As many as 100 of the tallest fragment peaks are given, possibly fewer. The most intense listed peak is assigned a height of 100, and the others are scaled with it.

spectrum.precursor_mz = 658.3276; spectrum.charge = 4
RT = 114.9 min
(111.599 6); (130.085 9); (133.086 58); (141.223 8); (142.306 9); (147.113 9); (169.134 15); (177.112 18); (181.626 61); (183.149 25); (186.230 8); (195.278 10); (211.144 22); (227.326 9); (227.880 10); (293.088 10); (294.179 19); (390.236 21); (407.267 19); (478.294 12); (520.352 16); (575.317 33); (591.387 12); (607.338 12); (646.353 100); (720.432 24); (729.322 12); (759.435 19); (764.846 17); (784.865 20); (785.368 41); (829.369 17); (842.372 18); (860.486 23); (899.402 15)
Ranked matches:
- IPPVLAELNDPMEEAETIANASGVK + a sodium ion in place of a proton (+21.982 Da) (site open): 0.90
Ions assigned: 147.113 [y1] | 390.236 [y4] | 575.317 [y6] | 646.353 [y7] | 759.435 [y8] | 860.486 [y9] | 784.865 [y15++] | 842.372 [y16++] | 899.402 [y17++] | 211.144 [b2] | 407.267 [b4] | 520.352 [b5] | 591.387 [b6] | 720.432 [b7] | 130.085 [y1-NH3] | 183.149 [a2] | 294.179 [PPV internal]

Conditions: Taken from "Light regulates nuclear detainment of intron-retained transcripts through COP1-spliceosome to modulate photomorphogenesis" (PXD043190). Sample origin: Arabidopsis thaliana. Experimental condition: genotype: DCS2 overexpression (YFP tag); treatment: immunoprecipitation bait DCS2 (YFP tag). The peptides result from digestion with trypsin. Fragmentation was carried out by HCD, with Orbitrap Fusion as the instrument.